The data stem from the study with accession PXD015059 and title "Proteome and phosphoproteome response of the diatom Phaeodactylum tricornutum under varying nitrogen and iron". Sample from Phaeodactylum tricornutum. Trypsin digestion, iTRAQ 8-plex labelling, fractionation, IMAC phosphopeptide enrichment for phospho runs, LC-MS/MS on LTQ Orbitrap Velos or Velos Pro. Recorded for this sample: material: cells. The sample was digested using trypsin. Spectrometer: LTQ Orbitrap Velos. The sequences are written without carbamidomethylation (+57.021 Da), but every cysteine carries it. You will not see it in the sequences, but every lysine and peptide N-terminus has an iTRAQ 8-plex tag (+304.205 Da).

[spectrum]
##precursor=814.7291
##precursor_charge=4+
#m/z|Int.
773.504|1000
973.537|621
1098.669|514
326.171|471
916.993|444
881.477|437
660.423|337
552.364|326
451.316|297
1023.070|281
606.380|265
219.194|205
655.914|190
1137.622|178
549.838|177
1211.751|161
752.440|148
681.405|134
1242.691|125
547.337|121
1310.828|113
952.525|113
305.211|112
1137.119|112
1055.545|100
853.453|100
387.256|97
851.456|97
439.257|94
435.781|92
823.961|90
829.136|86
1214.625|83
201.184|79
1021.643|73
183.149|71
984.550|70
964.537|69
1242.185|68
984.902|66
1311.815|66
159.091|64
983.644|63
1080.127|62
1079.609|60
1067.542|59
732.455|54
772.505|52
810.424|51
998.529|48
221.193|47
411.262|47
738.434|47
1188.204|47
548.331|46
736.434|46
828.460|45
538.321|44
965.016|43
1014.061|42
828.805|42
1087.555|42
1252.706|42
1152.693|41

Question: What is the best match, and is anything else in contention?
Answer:
- EILLPIDIVIADKFDAEAETK (confidence 99%)

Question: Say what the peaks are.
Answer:
ion	m/z
y1	451.316
y2	552.364
y3	681.405
y4	752.440
y5	881.477
y6	952.525
y7	1067.542
y8	1214.625
y9^2	823.961
y11^2	916.993
y12^2	973.537
y13^2	1023.070
y14^2	1079.609
y15^2	1137.119
y17^2	1242.185
y17^3	828.460
b2	547.337
b3	660.423
b4	773.504
b6	983.644
b7	1098.669
b8	1211.751
b9	1310.828
b13^2	1021.643
b15^2	1152.693
b16^2	1188.204
b17^2	1252.706
y12-H2O^2	964.537
y12-NH3^2	965.016
y13-H2O^2	1014.061
internal PID	326.171
internal LPID	439.257
internal PIDIV	538.321
internal DK	548.331
internal IADK	732.455
internal DKFD	810.424
cleaved tag	305.211
y15^2 13C	1137.622
y17^2 13C	1242.691

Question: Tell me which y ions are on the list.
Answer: y1, y2, y3, y4, y5, y6, y7, y8, y9, y11, y12, y13, y14, y15 and y17.

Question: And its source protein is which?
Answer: Phosphoglycerate kinase (PGK1, Q9M7P7), residues 303 to 323.

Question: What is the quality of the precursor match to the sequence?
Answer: Expected m/z 814.7268; deviation +2.8 ppm.

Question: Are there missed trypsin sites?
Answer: It contains 1, located after K13.